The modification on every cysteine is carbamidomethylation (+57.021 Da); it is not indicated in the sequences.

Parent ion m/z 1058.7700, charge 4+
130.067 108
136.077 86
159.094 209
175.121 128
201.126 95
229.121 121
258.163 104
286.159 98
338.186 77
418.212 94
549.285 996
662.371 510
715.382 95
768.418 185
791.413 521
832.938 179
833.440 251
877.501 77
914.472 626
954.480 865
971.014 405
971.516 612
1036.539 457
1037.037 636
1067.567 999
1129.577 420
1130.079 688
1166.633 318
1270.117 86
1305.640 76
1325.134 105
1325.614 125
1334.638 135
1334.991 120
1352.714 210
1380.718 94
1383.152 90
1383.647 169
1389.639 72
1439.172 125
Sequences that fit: {"EDCPSIQDRFHLSEIRSLHVLEGCWVLYELPNYR at M+1": 0.75, "EDCPSIQ(deam)DRFHLSEIRSLHVLEGCWVLYELPNYR": 0.15}
Organism: Homo sapiens
Measured neutral mass: 4231.051 Da (M+1 peak)
What each peak is for the leading candidate: 1067.567 [y8], 549.285 [y4], 954.480 [y7], 791.413 [y6], 662.371 [y5], 1166.633 [y9], 1352.714 [y10], 159.094 [immonium W], 175.121 [y1], 258.163 [internal-WV-CO], 286.159 [internal-WV], 201.126 [internal-SI], 136.077 [immonium Y], 338.186 [y2]

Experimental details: The sample was taken from Homo sapiens. Fragment ions were generated by HCD.